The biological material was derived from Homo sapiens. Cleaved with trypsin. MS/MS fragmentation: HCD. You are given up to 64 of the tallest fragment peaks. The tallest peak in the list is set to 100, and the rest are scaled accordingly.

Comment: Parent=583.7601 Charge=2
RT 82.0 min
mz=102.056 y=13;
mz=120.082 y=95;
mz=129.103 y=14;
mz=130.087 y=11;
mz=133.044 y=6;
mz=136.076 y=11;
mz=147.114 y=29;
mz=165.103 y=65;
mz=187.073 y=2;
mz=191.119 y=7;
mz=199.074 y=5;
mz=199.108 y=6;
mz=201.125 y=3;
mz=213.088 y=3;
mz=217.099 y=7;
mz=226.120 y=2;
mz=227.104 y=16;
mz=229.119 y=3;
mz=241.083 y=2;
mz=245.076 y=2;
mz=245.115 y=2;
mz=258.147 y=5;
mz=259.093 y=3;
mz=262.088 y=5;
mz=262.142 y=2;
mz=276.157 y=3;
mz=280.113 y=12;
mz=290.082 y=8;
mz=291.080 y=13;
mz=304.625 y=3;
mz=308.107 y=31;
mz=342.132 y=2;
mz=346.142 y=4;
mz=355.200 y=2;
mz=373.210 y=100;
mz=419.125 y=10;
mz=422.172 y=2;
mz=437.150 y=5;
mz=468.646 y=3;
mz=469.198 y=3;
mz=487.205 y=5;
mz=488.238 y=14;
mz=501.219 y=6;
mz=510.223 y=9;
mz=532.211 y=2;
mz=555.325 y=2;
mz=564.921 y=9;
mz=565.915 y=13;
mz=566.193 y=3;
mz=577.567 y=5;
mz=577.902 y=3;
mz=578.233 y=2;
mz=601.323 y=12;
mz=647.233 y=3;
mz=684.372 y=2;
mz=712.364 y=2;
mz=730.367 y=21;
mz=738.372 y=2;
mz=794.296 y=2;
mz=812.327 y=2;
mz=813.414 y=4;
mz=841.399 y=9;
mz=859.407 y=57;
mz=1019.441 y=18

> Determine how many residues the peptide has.
9 residues.

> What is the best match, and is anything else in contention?
FC(+57.02)EELDPEK (prob. 0.99)

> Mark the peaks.
102.056 immonium E, 120.082 immonium F, 129.103 y1-18, 130.087 y1-17, 133.044 immonium C(cam), 147.114 y1, 199.108 internal PE-28, 201.125 internal LD-28, 213.088 internal DP, 227.104 internal PE, 229.119 internal LD, 241.083 internal EE-18, 258.147 y2-18, 259.093 internal EE, 262.088 internal C(+57.02)E-28, 276.157 y2, 280.113 a2, 290.082 internal C(+57.02)E, 308.107 b2, 342.132 internal DPE, 355.200 y3-18, 373.210 y3, 419.125 internal C(+57.02)EE, 437.150 b3, 487.205 internal EELD, 488.238 y4, 501.219 y8-18^2+, 510.223 y8^2+, 532.211 internal C(+57.02)EEL, 566.193 b4, 601.323 y5, 730.367 y6, 841.399 y7-18, 859.407 y7, 1019.441 y8

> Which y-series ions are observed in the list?
y1, y2, y3, y4, y5, y6, y7 and y8.

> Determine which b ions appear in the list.
b2, b3 and b4.